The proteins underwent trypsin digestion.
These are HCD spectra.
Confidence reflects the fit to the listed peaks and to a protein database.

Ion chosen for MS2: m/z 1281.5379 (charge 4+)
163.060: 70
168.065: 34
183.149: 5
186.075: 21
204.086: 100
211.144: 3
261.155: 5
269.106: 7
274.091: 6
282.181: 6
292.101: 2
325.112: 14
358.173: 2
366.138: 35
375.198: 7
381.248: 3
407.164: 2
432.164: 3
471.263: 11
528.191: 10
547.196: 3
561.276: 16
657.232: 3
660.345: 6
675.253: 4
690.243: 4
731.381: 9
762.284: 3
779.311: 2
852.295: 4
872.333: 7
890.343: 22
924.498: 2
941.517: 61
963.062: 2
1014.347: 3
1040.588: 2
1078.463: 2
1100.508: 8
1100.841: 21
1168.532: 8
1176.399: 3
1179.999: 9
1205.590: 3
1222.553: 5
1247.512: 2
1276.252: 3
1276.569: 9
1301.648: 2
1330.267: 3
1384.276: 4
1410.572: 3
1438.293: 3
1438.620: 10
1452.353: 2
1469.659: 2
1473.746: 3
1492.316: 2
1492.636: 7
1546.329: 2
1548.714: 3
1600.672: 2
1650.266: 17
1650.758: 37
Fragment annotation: 168.065 (HexNAc-2H2O oxonium) | 183.149 (PI-CO internal) | 186.075 (HexNAc-H2O oxonium) | 204.086 (HexNAc oxonium) | 211.144 (PI internal) | 261.155 (y3) | 269.106 (b2) | 282.181 (PIA internal) | 358.173 (y4-NH3) | 366.138 (HexHexNAc oxonium) | 375.198 (y4) | 381.248 (VPIA internal) | 432.164 (b3) | 471.263 (y9(2+)) | 528.191 (Hex2HexNAc oxonium) | 547.196 (b4) | 561.276 (y5) | 660.345 (y6) | 675.253 (b5) | 731.381 (y7) | 762.284 (b6) | 872.333 (b7-H2O) | 890.343 (b7) | 924.498 (y9-NH3) | 941.517 (y9) | 1040.588 (y10) | 1078.463 (b18(2+)) | 1100.508 (Y1(3+)) | 1100.841 (Y1(3+) 13C) | 1247.512 (b10) | 1410.572 (b11) | 1473.746 (y14) | 1548.714 (Y0(2+)) | 1650.266 (Y1(2+)) | 1650.758 (Y1(2+) 13C)
ID: MHYDQSQPPYYNVTAM(ox)NVPIAVWNGGK, glycosylated (about 2027 Da of glycan, composition uncertain)
How sure: 90%
Close rivals: none found
Precursor neutral mass: 5122.122 Da